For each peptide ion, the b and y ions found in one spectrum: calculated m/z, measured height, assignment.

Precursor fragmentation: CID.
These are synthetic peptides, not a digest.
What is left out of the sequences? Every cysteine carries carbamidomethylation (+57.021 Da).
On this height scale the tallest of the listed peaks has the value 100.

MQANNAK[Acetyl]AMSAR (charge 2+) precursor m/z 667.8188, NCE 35
(1075.531,100) <y10>|(630.266,71) <b6>|(535.266,66) <y5>|(705.371,52) <y6>|(333.188,42) <y3>|(464.229,40) <y4>|(1004.494,39) <y9>|(260.106,37) <b2>|(776.408,27) <y7>|(890.451,25) <y8>|
(1002.450,22) <b9>|(602.299,19) <y11²⁺>|(800.372,17) <b7>|(331.143,15) <b3>|(538.269,15) <y10²⁺>|(445.729,13) <y8²⁺>|(559.229,13) <b5>|(400.690,12) <b7²⁺>|(871.409,11) <b8>|(246.156,9) <y2>|
(445.186,6) <b4>|(388.708,5) <y7²⁺>|(1089.482,5) <b10>|(1160.519,5) <b11>|(545.244,3) <b10²⁺>|(353.189,2) <y6²⁺>|(501.728,2) <b9²⁺>|(502.751,2) <y9²⁺>|(436.208,1) <b8²⁺>|(1203.590,1) <y11>

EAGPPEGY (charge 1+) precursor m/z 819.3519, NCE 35
(619.272,100) <y6>|(562.251,94) <y5>|(638.278,26) <b7>|(581.257,24) <b6>|(465.198,13) <y4>|(452.214,3) <b5>|(690.309,2) <y7>

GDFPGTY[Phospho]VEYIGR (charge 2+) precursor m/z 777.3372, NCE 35
(617.779,100) <y10²⁺>|(691.313,12) <y11²⁺>|(508.288,7) <y4>|(1322.534,6) <b11>|(736.399,4) <y6>|(1137.498,4) <y9>|(345.224,3) <y3>|(637.330,3) <y5>|(748.826,3) <y12²⁺>|(979.428,3) <y7>|
(1046.387,3) <b9>|(1209.450,3) <b10>|(1234.550,3) <y10>|(232.140,2) <y2>|(575.246,2) <b6>|(1080.476,2) <y8>|(818.276,1) <b7>|(917.344,1) <b8>

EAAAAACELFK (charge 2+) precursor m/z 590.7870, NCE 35
(767.376,100) <y6>|(838.413,65) <y7>|(696.339,48) <y5>|(294.181,20) <y2>|(909.450,20) <y8>|(414.198,15) <b5>|(887.393,15) <b9>|(490.747,14) <y9²⁺>|(980.487,12) <y9>|(1034.461,12) <b10>|
(485.235,11) <b6>|(343.161,10) <b4>|(536.308,9) <y4>|(272.124,7) <b3>|(455.229,5) <y8²⁺>|(407.265,4) <y3>|(526.266,4) <y10²⁺>|(201.087,3) <b2>|(645.266,3) <b7>|(419.710,2) <y7²⁺>|
(774.309,2) <b8>

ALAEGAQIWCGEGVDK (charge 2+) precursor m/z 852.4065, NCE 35
(950.404,100) <y8>|(754.409,38) <b8>|(1063.488,38) <y9>|(764.324,34) <y7>|(1191.546,27) <y10>|(760.346,23) <y14²⁺>|(604.294,22) <y6>|(1319.605,21) <y12>|(940.489,17) <b9>|(1100.519,14) <b10>|
(1286.583,13) <b12>|(641.325,12) <b7>|(724.827,12) <y13²⁺>|(1442.673,12) <b14>|(418.230,11) <y4>|(1262.583,8) <y11>|(513.267,6) <b6>|(1557.700,5) <b15>|(1448.647,4) <y13>|(262.140,3) <y2>|
(385.208,3) <b4>|(442.230,2) <b5>|(547.272,2) <y5>|(1157.541,2) <b11>|(1343.605,2) <b13>|(1519.685,2) <y14>|(361.208,1) <y3>|(596.277,1) <y10²⁺>